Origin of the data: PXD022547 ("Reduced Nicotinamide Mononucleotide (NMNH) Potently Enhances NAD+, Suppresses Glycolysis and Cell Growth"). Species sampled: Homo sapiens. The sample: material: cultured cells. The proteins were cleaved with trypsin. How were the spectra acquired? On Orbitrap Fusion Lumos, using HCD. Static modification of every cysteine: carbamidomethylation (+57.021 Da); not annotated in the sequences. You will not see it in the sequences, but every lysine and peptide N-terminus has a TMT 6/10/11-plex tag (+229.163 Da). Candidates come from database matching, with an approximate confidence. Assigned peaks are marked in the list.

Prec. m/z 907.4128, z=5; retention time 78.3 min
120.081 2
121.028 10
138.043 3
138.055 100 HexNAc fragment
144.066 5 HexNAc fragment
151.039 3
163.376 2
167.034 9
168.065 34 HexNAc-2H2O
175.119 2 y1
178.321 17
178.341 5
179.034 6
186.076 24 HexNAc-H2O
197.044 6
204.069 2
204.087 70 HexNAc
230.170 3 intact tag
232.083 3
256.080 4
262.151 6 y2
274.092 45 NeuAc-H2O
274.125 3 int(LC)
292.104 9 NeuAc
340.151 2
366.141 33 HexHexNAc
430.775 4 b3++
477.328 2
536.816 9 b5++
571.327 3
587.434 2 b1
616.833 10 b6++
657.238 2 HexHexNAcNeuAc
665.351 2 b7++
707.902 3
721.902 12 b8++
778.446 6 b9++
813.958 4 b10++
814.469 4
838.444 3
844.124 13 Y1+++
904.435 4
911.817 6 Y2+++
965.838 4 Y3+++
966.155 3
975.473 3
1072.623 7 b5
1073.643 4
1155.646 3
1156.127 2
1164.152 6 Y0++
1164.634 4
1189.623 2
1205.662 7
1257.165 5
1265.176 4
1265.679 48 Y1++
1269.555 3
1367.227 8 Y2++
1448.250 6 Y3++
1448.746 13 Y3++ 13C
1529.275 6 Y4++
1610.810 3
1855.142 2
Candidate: KLCPDCPLLAPLN(+2204.77)DSR picked at isotope +1 - high
PTMs: an N-glycan of composition HexNAc4Hex5NeuAc2 on N13
Matched intensity: 79%
Bond coverage: 10 of 15
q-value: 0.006
Source protein: Alpha-2-HS-glycoprotein (AHSG, P12763)
Precursor neutral mass: 4532.028 Da (M+1 peak)
Order not shown by the fragments: L2-C3, P4-D5, P11-D14